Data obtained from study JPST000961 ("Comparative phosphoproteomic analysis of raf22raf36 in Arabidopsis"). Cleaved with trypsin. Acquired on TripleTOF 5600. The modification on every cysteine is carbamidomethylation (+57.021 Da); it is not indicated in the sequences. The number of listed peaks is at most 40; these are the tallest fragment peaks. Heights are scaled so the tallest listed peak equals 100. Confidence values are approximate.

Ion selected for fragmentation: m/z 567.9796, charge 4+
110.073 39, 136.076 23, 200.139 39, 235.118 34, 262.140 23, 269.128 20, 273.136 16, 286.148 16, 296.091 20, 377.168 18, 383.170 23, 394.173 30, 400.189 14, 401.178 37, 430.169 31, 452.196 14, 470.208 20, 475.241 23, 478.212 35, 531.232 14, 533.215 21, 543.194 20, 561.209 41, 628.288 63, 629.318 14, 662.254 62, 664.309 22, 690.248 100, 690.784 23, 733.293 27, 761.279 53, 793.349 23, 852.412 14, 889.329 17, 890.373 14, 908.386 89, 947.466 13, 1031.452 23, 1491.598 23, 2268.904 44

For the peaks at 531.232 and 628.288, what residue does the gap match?
The separation is 97.056, consistent with proline (P) at residue mass 97.053.

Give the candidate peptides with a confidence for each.
ERDCEAQCYEHYPHSCK
Assignment confidence: secure

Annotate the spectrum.
b5 690.248
y5 628.288
a5 662.254
b6 761.279
b4 561.209
imm(H) 110.073
b3 401.178
internal PH 235.118
internal YEH 430.169
y3 394.173
a6 733.293
imm(Y) 136.076
b3-H2O 383.170
y10^2 690.784
y11-NH3 1491.598
a4 533.215
b2-NH3 269.128
b4-H2O 543.194
b7 889.329
b2 286.148
y4 531.232

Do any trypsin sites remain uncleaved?
Cleavage was missed after R2, for a total of 1.

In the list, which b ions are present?
b2, b3, b4, b5, b6 and b7.

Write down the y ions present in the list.
y3, y4, y5 and y10.

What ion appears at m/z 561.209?
The ion b4 gives the peak at m/z 561.209; it corresponds to the first 4 residues (ERDC), charge 1+.